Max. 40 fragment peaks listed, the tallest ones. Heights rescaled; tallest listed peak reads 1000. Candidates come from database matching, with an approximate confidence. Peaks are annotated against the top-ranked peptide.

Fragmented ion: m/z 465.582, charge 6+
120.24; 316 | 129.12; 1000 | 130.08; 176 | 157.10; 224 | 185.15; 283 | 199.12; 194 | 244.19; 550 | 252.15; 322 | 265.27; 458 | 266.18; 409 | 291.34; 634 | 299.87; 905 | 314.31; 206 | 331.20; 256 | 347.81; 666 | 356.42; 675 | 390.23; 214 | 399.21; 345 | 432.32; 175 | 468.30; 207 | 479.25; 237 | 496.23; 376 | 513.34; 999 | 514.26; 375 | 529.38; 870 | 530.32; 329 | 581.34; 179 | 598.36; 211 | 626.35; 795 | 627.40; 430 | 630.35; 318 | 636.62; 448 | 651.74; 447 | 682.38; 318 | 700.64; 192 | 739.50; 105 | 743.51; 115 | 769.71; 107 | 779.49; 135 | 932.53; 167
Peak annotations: y1-H2O (129.12); b4 or y14 3+ (513.34); y5 (529.38); b5 (626.35); y2 (244.19); y5 2+ (265.27); y12 2+ (636.62); y18 3+ (651.74); b5 isotope (627.40); b4-NH3 (496.23); b3 (399.21); y5 isotope (530.32); y6 (630.35); imm F (120.24); y3 (331.20); a5 (598.36); y13 2+ (700.64); y4 (432.32); y9 (932.53); b6 (739.50)
Proposed peptides:
#1 FNHNLLPSETVHKPELSSKTPTSPK (very high, 99%)
Formula: C124H198N34O39
Intensity explained: 57%
Cleavages seen: 12 of 24
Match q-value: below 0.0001
Protein: Tight junction protein 1 (Tjp1, P39447)
Protein positions: 1545-1569

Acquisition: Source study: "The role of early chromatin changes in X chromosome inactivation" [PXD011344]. The material is from Mus musculus. Digested with trypsin. Spectra from Orbitrap Fusion, fragmentation method HCD. Expect fragment mass errors of up to 0.5 m/z.